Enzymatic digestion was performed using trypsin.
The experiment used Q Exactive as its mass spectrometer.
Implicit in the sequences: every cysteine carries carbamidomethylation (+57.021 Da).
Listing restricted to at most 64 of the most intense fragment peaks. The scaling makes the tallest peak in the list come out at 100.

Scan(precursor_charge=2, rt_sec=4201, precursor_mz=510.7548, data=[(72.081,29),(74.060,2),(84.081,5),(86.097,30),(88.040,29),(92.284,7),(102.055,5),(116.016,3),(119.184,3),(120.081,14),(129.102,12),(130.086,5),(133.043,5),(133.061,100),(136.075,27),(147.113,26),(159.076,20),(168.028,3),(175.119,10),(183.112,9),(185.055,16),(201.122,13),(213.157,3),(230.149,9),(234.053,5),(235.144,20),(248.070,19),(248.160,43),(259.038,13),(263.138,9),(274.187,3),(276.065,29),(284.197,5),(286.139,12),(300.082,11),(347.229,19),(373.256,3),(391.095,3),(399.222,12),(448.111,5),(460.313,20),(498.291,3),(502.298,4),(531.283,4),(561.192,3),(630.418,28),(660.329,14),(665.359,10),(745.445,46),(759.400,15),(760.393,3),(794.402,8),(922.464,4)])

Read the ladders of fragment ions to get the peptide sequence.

From precursor m/z 510.7548 and charge 2+, the neutral mass comes to 1019.495 Da.

The y ladder begins at 19.018 (water plus a proton) and is read from the C-terminus:
y1 147.113: +128.095 = K
y2 248.160: +101.047 = T
y3 347.229: +99.069 = V
y4 460.313: +113.084 = L/I
y6 630.418: +170.105 = a gap, perhaps A + V, or G + L/I
y7 745.445: +115.027 = D
From the last y ion to the intact peptide (MH+): 275.06 = a gap, perhaps C(+57.02) + D

b ladder, starting at 1.007 for a proton, read from the N-terminus:
b2 276.065: +275.058 = a gap, perhaps C(+57.02) + D
b3 391.095: +115.030 = D
b4 448.111: +57.016 = G
b5 561.192: +113.081 = L/I

The steps fix (275.058 Da)DGLLVTK, where a mass stands for residues that they leave open. L = Leu or Ile.

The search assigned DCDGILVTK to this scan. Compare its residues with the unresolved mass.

275.058 = DC[+57.0215] (calculated 275.058)
Peptide mass: 1019.496 Da (calculated).

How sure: very strong
Fragment ions:
- 147.113: y1+
- 248.160: y2+
- 347.229: y3+
- 460.313: y4+
- 630.418: y6+
- 745.445: y7+
- 276.065: b2+
- 391.095: b3+
- 448.111: b4+
- 561.192: b5+
- 129.102: y1-H2O+
- 130.086: y1-NH3+
- 230.149: y2-H2O+
- 88.040: a1+
- 248.070: a2+
- 183.112: int(VT-H2O)
- 201.122: int(VT)
- 284.197: int(GIL)
- 286.139: int(DGI)
- 399.222: int(DGIL)
- 72.081: imm(V)
- 74.060: imm(T)
- 84.081: imm(K-NH3)
- 86.097: imm(L/I)
- 133.043: imm(C(cam))